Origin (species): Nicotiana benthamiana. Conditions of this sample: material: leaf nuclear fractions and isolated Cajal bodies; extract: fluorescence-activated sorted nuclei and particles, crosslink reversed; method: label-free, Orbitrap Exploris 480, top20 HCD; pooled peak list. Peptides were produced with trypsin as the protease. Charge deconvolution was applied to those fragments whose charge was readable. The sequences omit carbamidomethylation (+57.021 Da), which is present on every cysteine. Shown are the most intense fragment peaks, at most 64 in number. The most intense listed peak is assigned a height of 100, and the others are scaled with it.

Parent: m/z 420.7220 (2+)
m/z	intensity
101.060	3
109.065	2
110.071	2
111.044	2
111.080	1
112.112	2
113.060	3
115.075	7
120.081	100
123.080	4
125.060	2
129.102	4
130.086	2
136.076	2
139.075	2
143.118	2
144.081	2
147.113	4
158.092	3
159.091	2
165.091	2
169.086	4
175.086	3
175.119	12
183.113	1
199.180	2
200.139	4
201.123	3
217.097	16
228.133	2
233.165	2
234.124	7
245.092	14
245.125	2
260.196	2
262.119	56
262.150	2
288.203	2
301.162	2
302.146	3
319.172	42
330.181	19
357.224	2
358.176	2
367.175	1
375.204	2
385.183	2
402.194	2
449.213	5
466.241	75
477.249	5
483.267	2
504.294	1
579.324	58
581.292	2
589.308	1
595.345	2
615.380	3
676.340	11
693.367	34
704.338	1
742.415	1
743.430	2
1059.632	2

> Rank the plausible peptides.
FNIFGSR (99%)

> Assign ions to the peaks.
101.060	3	unassigned
109.065	2	unassigned
110.071	2	unassigned
111.044	2	unassigned
111.080	1	unassigned
112.112	2	unassigned
113.060	3	unassigned
115.075	7	unassigned
120.081	100	F immonium
123.080	4	unassigned
125.060	2	unassigned
129.102	4	unassigned
130.086	2	unassigned
136.076	2	unassigned
139.075	2	unassigned
143.118	2	unassigned
144.081	2	unassigned
147.113	4	unassigned
158.092	3	y1-NH3
159.091	2	unassigned
165.091	2	unassigned
169.086	4	unassigned
175.086	3	unassigned
175.119	12	y1
183.113	1	unassigned
199.180	2	unassigned
200.139	4	internal NI-CO
201.123	3	unassigned
217.097	16	unassigned
228.133	2	internal NI
233.165	2	unassigned
234.124	7	a2
245.092	14	b2-NH3
245.125	2	y2-NH3
260.196	2	unassigned
262.119	56	b2
262.150	2	y2
288.203	2	unassigned
301.162	2	y3-H2O
302.146	3	y3-NH3
319.172	42	y3
330.181	19	unassigned
357.224	2	unassigned
358.176	2	b3-NH3
367.175	1	unassigned
375.204	2	b3
385.183	2	unassigned
402.194	2	unassigned
449.213	5	y4-NH3
466.241	75	y4
477.249	5	unassigned
483.267	2	unassigned
504.294	1	unassigned
579.324	58	y5
581.292	2	unassigned
589.308	1	unassigned
595.345	2	unassigned
615.380	3	unassigned
676.340	11	y6-NH3
693.367	34	y6
704.338	1	unassigned
742.415	1	unassigned
743.430	2	unassigned
1059.632	2	unassigned

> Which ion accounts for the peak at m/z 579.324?
m/z 579.324 is labelled y5, which refers to the last 5 residues (IFGSR), charge 1+.

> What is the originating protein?
Uncharacterized protein LOC104220881 (LOC104220881, A0A1U7W7B7, Nicotiana sylvestris), residues 1600 to 1606 (not unique: other genes encoding it, 2).

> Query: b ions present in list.
b2 and b3.